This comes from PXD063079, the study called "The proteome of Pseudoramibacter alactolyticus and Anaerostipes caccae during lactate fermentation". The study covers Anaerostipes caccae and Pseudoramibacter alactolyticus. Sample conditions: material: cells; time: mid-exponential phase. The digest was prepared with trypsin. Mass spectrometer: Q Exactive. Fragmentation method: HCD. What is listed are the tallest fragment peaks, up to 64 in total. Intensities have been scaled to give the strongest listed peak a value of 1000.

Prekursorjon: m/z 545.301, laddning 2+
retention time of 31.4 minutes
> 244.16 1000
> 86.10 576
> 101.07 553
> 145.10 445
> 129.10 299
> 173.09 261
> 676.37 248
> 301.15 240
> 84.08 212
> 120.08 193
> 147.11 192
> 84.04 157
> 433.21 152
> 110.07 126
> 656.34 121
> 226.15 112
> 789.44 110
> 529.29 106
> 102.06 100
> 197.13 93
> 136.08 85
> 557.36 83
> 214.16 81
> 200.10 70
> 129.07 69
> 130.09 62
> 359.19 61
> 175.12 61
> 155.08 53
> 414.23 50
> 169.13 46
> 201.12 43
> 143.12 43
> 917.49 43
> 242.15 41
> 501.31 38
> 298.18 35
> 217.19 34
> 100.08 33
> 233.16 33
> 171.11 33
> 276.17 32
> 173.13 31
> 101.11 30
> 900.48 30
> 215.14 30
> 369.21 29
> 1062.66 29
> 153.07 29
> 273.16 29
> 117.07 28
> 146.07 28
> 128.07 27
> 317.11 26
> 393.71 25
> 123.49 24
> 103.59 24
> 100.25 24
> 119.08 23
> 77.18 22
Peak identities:
y1 147.11
y2 244.16
y3 359.19
y5 529.29
y6 676.37
b2 173.09
b3 301.15
b4 414.23
y1-H2O 129.10
y1-NH3 130.09
y2-H2O 226.15
y8-NH3 900.48
b2-H2O 155.08
a2 145.10
a3 273.16
int GI-CO 143.12
int GI 171.11
int AQ 200.10
int QI-CO 214.16
int QI 242.15
int FGID 433.21
immonium Q-NH3 84.04
immonium K-NH3 84.08
immonium L/I 86.10
immonium Q 101.07
immonium K 101.11
immonium F 120.08
Best hit: TAQIFGIDPK
Certainty: 0.99
Formula: C50H80N12O15
Backbone bonds with an ion: 7 of 9
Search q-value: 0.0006
Organism: Pseudoramibacter alactolyticus
Residues whose order the peaks leave open: T1-A2, G6-I7